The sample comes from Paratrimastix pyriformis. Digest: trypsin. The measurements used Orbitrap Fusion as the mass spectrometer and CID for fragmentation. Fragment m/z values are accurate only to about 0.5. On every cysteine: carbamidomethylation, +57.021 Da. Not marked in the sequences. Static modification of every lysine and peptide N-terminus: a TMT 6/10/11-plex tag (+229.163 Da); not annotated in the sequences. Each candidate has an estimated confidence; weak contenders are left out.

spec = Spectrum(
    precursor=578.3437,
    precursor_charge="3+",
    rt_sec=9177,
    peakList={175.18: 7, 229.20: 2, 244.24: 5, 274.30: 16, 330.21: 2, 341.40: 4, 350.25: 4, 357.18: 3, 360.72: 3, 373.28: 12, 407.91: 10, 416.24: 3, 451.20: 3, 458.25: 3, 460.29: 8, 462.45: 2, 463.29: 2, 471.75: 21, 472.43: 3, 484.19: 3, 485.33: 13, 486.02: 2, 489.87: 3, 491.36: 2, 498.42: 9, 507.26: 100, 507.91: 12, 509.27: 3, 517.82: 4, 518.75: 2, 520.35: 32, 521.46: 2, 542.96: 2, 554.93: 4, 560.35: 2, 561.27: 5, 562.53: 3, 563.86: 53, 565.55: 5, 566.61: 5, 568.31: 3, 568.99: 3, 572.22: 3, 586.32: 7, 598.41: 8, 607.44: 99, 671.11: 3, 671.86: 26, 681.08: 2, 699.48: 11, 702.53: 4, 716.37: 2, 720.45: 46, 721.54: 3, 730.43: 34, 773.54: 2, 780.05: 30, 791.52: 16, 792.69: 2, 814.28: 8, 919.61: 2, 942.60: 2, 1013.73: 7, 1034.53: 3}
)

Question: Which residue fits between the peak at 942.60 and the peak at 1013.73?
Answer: The difference is 71.13, which corresponds to alanine (A), residue mass 71.04.

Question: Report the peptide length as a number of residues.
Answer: 14 residues long.

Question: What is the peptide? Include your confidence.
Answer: GVVTLDQALSFVVR (secure)

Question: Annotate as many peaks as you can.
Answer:
175.18 → y1
274.30 → y2
360.72 → y6^2+
373.28 → y3
407.91 → b6^2+
460.29 → y8^2+
471.75 → b7^2+
485.33 → b3
498.42 → b8-18^2+
507.26 → b8^2+
517.82 → y9^2+
520.35 → y4
521.46 → y4 isotope
563.86 → b9^2+
586.32 → b4
598.41 → b10-18^2+
607.44 → y5 or b10^2+
671.86 → b11-18^2+
681.08 → b11^2+
699.48 → b5
702.53 → y6-18
720.45 → y6
730.43 → b12^2+
780.05 → b13^2+
791.52 → y7
792.69 → y7 isotope
919.61 → y8
942.60 → b7
1013.73 → b8
1034.53 → y9

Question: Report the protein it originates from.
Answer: Narbonolide/10-deoxymethynolide synthase PikA1 (PAPYR_8948, A0ABQ8U9J5), residues 3463 to 3476.

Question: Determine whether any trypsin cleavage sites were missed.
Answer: Zero missed sites.